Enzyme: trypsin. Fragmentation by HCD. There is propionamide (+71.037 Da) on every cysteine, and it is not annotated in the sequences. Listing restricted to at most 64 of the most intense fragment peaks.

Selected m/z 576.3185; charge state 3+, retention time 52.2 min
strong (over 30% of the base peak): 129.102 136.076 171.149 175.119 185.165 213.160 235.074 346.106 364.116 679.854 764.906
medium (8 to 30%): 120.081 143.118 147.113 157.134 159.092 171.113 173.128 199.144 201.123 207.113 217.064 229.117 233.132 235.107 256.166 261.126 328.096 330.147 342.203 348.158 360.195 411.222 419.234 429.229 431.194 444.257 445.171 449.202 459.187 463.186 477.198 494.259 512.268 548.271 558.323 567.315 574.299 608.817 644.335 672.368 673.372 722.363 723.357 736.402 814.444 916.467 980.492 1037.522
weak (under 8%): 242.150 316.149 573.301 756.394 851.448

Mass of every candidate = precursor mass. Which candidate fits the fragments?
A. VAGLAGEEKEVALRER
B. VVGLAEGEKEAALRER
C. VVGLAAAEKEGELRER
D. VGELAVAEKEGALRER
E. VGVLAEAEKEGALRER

C

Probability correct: 99%
Peak identities:
* 171.149 = a_2
* 175.119 = y_1
* 199.144 = b_2
* 242.150 = int GLA
* 256.166 = b_3
* 573.301 = y_9²⁺
* 608.817 = y_10²⁺
* 644.335 = y_11²⁺
* 679.854 = y_12²⁺
* 736.402 = y_13²⁺
* 756.394 = y_14-NH3²⁺
* 764.906 = y_14²⁺
* 814.444 = y_15²⁺